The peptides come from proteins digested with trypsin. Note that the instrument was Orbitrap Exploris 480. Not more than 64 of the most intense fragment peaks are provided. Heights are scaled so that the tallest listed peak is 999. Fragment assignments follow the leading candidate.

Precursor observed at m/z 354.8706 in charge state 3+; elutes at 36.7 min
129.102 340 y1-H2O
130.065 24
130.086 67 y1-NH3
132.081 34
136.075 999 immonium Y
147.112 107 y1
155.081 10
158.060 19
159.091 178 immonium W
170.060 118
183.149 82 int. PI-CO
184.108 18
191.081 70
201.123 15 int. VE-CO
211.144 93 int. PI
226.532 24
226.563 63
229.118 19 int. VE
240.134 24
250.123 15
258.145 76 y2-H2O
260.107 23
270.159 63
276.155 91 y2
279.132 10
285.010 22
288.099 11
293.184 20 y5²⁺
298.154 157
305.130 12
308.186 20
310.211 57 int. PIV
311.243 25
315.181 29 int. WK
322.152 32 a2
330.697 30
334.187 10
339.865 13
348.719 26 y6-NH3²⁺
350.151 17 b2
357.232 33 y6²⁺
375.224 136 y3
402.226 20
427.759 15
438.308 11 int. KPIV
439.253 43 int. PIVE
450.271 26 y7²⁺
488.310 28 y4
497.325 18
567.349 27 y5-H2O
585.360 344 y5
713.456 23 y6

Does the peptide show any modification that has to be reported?
Modifications to report: none.

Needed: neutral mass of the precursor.
It is 1061.590 Da, since (m/z − 1.00728) × 3 gives that value.

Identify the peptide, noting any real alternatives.
1. YWKPIVEK (confidence 99%)

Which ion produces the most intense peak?
You are looking at immonium Y at m/z 136.075, which corresponds to the immonium ion of tyrosine.

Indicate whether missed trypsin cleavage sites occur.
Missed cleavages: none.